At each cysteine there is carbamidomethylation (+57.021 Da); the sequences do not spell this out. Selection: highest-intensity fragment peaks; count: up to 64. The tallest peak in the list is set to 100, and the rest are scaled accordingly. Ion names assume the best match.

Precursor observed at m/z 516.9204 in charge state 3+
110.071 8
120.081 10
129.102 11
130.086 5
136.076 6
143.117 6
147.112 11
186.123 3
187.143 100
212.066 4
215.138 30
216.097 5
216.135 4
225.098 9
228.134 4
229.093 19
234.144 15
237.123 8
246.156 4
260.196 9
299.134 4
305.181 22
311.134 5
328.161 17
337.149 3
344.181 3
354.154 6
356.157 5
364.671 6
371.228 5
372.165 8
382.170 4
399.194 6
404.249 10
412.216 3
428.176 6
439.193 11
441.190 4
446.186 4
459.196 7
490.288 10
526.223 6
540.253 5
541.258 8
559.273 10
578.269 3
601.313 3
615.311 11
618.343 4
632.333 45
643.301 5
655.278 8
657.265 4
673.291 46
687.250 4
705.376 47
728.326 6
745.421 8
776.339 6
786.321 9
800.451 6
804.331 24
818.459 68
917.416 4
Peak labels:
m/z 110.071: H immonium
m/z 120.081: F immonium
m/z 129.102: y(1)-H2O
m/z 130.086: y(1)-NH3
m/z 147.112: y(1)
m/z 216.135: y(2)-H2O
m/z 234.144: y(2)
m/z 305.181: y(3)
m/z 328.161: internal NNV
m/z 337.149: b(6)^2
m/z 354.154: b(3)-H2O
m/z 372.165: b(3)
m/z 399.194: internal NNVA
m/z 404.249: y(4)
m/z 439.193: internal HSVD
m/z 441.190: b(4)-H2O
m/z 459.196: b(4)
m/z 540.253: b(5)-H2O
m/z 615.311: y(6)-NH3
m/z 632.333: y(6)
m/z 655.278: b(6)-H2O
m/z 673.291: b(6)
m/z 745.421: y(7)
m/z 776.339: a(7)
m/z 786.321: b(7)-H2O
m/z 804.331: b(7)
m/z 917.416: b(8)
Candidate peptides: {"FSHSVDMINNVASK": "99%"}
Elemental formula: C66H105N19O22S; Precursor error: -0.6 ppm; Explained intensity: 43%; Backbone bonds with an ion: 9 of 13; Protein's organism: Mytilus edulis; Precursor neutral mass: 1547.739 Da; Residues the ladder does not order: F1-H3, V5-D6
Likely also present: TLLSQTELK/2 at m/z 516.80, with b(2) 215.138, y(2) 260.196, y(4) 490.288, y(5) 618.343, y(6) 705.376, y(7) 818.459

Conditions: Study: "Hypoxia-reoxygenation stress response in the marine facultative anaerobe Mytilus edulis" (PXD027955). Sample from Mytilus edulis. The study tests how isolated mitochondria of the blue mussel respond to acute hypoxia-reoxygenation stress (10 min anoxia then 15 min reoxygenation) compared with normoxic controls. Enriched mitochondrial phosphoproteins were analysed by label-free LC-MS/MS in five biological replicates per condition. Sample details: material: digestive gland mitochondria; extract: phosphoprotein enrichment; treatment: hypoxia-reoxygenation (10 min anoxia, 15 min reoxygenation). Protease used: trypsin. Acquisition instrument: Q Exactive.